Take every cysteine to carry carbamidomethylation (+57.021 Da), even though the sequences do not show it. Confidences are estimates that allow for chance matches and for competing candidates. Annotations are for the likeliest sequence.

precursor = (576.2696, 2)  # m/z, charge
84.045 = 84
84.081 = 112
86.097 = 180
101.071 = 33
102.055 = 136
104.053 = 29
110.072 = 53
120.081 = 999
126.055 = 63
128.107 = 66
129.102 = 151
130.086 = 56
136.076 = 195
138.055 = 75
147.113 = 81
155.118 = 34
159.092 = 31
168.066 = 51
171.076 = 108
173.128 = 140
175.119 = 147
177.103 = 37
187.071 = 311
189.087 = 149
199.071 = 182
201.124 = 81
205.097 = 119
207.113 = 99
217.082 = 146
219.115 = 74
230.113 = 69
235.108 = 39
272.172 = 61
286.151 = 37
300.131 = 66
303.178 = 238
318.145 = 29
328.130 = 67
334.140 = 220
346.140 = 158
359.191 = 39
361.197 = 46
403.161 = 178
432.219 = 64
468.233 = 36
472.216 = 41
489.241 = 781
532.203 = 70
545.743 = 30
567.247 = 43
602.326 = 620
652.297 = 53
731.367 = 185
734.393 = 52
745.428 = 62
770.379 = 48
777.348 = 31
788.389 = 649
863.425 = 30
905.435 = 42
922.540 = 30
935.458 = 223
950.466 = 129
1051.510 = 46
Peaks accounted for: y1+ +R at 175.12, y2+ +Q at 303.18, y3+ +E at 432.22, y4+ +G at 489.24, y5+ +I at 602.33, y6+ +E at 731.37, y7+ +G at 788.39, y8+ +F at 935.46, y8++ at 468.23, b2+ +ES at 217.08, y2-NH3+ at 286.15, y4-NH3+ at 472.22, y7-H2O+ at 770.38, b2-H2O+ at 199.07, b3-H2O+ at 346.14, b4-H2O+ at 403.16, b5-H2O+ at 532.20, a1+ at 102.06, a2+ at 189.09, int(FG-CO) at 177.10, int(GE) at 187.07, int(FG) at 205.10, int(SF-CO) at 207.11, int(SF) at 235.11, int(FGE) at 334.14, immonium E-H2O at 84.05, immonium L/I at 86.10, immonium Q at 101.07, immonium F at 120.08
Proposed sequence: ESFGEIGEQR (confidence 0.99)
PTMs: none; Calculated mass: 1150.5255 Da; Mass error: -0.7 ppm; Matched intensity: 73%; Bonds covered: 8 of 9; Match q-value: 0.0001; Precursor neutral mass: 1150.525 Da

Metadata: Sample: Methylocystis hydrogenophila. Sample conditions: strain: SC2; material: cells. The digest was prepared with trypsin. Acquisition was done on Q Exactive.